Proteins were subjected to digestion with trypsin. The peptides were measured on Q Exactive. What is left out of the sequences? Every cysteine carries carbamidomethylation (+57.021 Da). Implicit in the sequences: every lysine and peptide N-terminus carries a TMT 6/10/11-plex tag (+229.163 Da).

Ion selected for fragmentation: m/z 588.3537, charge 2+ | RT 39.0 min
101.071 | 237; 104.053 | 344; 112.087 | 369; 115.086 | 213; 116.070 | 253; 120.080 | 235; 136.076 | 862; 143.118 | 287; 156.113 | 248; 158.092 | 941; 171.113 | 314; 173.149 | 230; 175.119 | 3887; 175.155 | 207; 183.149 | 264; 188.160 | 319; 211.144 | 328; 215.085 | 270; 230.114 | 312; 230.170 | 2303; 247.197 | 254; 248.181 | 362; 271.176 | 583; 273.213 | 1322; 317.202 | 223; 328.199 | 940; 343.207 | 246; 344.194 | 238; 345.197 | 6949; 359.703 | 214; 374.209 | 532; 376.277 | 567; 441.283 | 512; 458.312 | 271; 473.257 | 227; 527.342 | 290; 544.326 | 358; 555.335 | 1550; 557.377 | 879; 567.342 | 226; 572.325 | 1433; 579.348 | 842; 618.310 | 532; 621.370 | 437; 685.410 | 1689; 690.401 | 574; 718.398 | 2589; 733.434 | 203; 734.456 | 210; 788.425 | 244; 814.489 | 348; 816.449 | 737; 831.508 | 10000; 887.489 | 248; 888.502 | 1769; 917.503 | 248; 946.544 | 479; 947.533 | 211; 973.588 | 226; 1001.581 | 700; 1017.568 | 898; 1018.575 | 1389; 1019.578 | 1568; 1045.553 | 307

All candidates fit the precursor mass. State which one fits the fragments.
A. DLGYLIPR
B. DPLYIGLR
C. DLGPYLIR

Answer: B, DPLYIGLR. Matched ions (b and y): 4 for A, 10 for B and 5 for C.

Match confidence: 99%
Fragment matches: immonium R-NH3 at 112.09, immonium Y at 136.08, int(IG-CO) at 143.12, y1-NH3 at 158.09, int(IG) at 171.11, y1 at 175.12, int(PL-CO) at 183.15, int(PL) at 211.14, cleaved tag at 230.17, y2-NH3 at 271.18, a1 at 317.20, y3-NH3 at 328.20, b1 at 345.20, int(PLY) at 374.21, y4-NH3 at 441.28, y4 at 458.31, a3 at 527.34, b3 at 555.34, prec-H2O²⁺ at 579.35, y5 at 621.37, a4 at 690.40, b4 at 718.40, y6 at 734.46, y7-NH3 at 814.49, y7 at 831.51, b6 at 888.50, a7 at 973.59, b7 at 1001.58